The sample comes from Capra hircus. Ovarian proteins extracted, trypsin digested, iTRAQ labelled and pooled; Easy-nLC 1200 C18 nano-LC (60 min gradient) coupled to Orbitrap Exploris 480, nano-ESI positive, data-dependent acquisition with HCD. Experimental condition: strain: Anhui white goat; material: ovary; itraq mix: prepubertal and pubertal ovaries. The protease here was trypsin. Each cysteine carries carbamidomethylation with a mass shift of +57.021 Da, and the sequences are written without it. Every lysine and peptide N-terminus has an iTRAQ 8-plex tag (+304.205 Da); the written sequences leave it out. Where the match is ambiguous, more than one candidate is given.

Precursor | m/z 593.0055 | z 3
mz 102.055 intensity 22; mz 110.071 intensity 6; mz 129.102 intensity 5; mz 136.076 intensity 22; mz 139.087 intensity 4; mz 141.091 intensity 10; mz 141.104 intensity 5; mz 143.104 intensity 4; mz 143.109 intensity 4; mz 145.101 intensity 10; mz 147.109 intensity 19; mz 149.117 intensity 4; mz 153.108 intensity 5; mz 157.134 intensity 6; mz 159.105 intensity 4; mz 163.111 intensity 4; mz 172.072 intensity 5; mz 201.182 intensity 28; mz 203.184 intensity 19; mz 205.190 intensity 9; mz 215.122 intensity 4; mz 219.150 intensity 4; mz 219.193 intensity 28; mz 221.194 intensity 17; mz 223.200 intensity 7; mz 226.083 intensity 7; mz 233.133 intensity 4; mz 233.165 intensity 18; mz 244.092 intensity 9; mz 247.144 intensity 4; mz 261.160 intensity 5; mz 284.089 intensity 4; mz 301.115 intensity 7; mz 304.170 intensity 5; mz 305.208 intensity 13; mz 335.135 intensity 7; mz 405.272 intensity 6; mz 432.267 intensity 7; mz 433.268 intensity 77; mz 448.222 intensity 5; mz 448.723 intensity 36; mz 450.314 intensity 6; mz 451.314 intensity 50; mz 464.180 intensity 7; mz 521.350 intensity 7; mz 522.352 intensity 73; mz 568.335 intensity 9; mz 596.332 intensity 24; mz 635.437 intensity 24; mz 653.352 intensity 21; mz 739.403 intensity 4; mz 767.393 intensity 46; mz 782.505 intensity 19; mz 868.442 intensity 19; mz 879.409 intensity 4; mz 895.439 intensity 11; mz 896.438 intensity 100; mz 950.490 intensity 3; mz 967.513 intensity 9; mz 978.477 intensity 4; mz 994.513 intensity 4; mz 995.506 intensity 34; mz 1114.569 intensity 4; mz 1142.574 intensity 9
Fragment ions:
102.06 → imm E
136.08 → imm Y
172.07 → internal GN
219.15 → internal VF-CO
226.08 → internal NE-H2O
233.17 → internal FL-CO
244.09 → internal NE
247.14 → internal VF
261.16 → internal FL
301.12 → internal GNE
335.14 → internal YGN
405.27 → a1
433.27 → b1
451.31 → y1
522.35 → y2
568.34 → a2
596.33 → b2
635.44 → y3
653.35 → b3
739.40 → a4
767.39 → b4
782.51 → y4
868.44 → a5
879.41 → b5-NH3
896.44 → b5
967.51 → a6
978.48 → b6-NH3
995.51 → b6
1142.57 → b7
Putative IDs:
1. QYGNEVFLAK | 99%
Elemental formula: C68[13C]14H129N19[15N]2O22
Calculated monoisotopic mass: 1776.0031 Da
Error: -4.8 ppm
Bonds covered: 9 of 9
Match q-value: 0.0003
Stretches of unproven order: none